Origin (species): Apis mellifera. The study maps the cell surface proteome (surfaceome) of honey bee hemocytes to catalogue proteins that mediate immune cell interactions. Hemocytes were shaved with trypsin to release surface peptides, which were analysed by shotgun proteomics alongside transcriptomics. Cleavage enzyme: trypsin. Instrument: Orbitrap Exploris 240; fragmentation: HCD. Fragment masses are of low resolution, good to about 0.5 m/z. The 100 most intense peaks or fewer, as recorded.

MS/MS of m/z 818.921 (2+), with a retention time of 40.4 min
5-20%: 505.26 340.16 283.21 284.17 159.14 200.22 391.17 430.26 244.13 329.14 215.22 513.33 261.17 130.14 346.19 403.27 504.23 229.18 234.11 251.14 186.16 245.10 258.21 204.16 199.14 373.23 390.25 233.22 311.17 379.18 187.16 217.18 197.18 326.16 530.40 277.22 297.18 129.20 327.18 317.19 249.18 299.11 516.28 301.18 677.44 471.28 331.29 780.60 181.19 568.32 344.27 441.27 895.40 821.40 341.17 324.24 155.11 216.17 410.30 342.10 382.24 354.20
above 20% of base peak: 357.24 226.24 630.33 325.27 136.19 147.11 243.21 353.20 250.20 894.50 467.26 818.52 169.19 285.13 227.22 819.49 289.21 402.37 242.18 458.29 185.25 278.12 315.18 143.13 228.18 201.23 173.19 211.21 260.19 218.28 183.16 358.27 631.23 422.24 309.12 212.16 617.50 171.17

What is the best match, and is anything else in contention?
1. (-17.03)-QAGLNYINYSQIAAK [confident, 99%]

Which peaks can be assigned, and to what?
630.33 → b6
136.19 → Imm-Y
147.11 → y1
353.20 → b4
894.50 → y8
467.26 → b5
289.21 → y3
402.37 → y4
218.28 → y2
183.16 → b2
631.23 → b6 isotope
617.50 → y6
513.33 → y5-17
130.14 → y1-17
530.40 → y5
895.40 → y8 isotope
155.11 → a2
354.20 → b4 isotope

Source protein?
Protein stunted isoform X1 (727483, A0A7M7FZI1), residues 6 to 20.

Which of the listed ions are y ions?
y1, y2, y3, y4, y5, y6 and y8.

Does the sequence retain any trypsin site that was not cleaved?
It has none.